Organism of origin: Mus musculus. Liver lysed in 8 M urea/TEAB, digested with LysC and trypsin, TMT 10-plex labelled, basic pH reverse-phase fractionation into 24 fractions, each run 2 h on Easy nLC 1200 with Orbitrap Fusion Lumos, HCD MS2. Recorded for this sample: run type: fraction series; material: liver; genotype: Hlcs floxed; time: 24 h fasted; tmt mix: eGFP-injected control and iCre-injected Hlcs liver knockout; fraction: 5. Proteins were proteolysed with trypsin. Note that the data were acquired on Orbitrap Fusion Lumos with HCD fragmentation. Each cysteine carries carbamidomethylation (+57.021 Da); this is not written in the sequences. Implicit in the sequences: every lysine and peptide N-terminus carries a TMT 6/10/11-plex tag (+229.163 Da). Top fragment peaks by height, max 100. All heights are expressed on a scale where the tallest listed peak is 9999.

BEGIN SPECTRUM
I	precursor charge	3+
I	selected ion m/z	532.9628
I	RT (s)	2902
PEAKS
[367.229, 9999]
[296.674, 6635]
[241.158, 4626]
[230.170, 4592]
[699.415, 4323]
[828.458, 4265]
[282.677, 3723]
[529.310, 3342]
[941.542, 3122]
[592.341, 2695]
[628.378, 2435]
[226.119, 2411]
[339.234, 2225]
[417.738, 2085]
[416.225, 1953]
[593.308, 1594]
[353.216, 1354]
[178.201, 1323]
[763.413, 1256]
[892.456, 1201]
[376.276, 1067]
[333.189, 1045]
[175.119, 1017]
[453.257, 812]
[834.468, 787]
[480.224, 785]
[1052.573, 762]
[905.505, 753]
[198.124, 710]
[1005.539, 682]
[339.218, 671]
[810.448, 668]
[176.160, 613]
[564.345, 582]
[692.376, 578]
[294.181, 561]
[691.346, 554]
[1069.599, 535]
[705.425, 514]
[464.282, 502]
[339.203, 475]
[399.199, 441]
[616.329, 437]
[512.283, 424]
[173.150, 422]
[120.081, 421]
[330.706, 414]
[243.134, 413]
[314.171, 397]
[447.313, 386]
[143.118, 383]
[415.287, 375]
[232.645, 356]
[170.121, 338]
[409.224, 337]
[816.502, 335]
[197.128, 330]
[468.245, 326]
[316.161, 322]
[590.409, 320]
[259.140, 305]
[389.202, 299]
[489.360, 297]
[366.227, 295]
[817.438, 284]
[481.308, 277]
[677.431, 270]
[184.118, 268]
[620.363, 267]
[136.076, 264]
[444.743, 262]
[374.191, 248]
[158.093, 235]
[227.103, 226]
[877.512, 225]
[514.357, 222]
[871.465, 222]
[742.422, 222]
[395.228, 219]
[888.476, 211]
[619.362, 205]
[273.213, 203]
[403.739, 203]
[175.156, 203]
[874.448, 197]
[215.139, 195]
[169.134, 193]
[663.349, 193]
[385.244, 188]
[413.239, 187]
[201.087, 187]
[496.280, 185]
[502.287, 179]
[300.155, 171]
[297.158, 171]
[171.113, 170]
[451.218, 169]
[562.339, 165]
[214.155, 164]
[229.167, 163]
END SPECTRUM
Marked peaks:
  175.119 y1 +R
  333.189 y3 +GT
  480.224 y4 +M[+15.9949]
  593.308 y5 +L
  297.158 y5^2
  692.376 y6 +V
  763.413 y7 +A
  892.456 y8 +E
  1005.539 y9 +L
  367.229 b1 +H
  184.118 b1^2
  464.282 b2 +P
  232.645 b2^2
  592.341 b3 +Q
  296.674 b3^2
  705.425 b4 +L
  353.216 b4^2
  834.468 b5 +E
  417.738 b5^2
  905.505 b6 +A
  453.257 b6^2
  158.093 y1-NH3
  259.140 y2-NH3
  316.161 y3-NH3
  416.225 y4-CH4SO
  529.310 y5-CH4SO
  628.378 y6-CH4SO
  699.415 y7-CH4SO
  828.458 y8-CH4SO
  874.448 y8-H2O
  941.542 y9-CH4SO
  1069.599 y10-CH4SO
  817.438 b5-NH3
  409.224 b5-NH3^2
  888.476 b6-NH3
  444.743 b6-NH3^2
  339.234 a1
  564.345 a3
  677.431 a4
  877.512 a6
  143.118 int. AV-CO
  171.113 int. AV
  198.124 int. PQ-CO
  201.087 int. EA
  215.139 int. LE-CO
  226.119 int. PQ
  243.134 int. LE
  300.155 int. EAV
  314.171 int. LEA
  339.203 int. PQL
  413.239 int. LEAV
  468.245 int. PQLE
  230.170 tag ion
Hits:
- HPQLEAVLM[+15.9949]GTR - almost certain, 99%
Theoretical neutral mass: 1595.8657 Da
Mass error: +0.6 ppm
Backbone bonds with an ion: 10 of 11
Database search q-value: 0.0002
Source protein: FAD synthase (Flad1, Q8R123)
Location: 383-394
Measured neutral mass: 1595.867 Da
Order taken from the database: G10-T11